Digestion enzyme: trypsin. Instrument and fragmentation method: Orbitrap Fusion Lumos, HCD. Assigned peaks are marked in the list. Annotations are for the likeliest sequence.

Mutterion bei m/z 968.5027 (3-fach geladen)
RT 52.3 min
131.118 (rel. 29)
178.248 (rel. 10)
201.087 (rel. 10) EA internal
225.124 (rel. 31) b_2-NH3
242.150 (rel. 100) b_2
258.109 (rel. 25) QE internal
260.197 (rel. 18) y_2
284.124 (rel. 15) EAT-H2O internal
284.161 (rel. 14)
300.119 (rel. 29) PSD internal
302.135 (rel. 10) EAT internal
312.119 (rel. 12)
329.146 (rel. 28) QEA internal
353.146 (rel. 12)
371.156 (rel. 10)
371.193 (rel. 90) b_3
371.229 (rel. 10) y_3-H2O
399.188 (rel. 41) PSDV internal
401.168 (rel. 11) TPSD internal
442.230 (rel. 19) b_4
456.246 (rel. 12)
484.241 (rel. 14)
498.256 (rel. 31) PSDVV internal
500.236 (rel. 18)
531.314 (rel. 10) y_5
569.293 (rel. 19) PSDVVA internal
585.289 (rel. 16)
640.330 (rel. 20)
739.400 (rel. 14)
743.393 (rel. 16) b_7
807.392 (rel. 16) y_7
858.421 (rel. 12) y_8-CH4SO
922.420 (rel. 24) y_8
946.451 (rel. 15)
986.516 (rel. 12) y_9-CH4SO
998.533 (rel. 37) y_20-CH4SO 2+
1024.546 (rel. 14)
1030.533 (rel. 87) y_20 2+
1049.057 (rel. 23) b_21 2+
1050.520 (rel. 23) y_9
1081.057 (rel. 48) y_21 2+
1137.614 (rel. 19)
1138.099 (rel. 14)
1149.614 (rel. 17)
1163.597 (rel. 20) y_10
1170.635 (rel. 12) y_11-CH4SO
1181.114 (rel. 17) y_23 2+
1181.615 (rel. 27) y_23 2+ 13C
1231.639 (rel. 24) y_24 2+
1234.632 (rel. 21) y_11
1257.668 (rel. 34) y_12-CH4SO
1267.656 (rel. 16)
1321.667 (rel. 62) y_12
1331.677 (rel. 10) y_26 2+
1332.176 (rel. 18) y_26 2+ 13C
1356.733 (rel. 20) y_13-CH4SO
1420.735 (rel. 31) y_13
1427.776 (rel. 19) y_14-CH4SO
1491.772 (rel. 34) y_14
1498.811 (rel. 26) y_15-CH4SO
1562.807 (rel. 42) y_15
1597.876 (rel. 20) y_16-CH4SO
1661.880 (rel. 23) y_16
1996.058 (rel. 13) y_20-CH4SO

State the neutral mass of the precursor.
Result 2902.486 Da; calc: (m/z − 1.00728) × 3.

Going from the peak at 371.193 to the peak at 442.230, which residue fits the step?
The gap equals 71.037 and corresponds to alanine (A), which has a residue mass of 71.037.

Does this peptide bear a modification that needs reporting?
Yes. Mods: oxidation on M23.

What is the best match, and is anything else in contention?
IQEATSLTPSDVVAAVSALKDEM(ox)AAELK (prob. 0.99)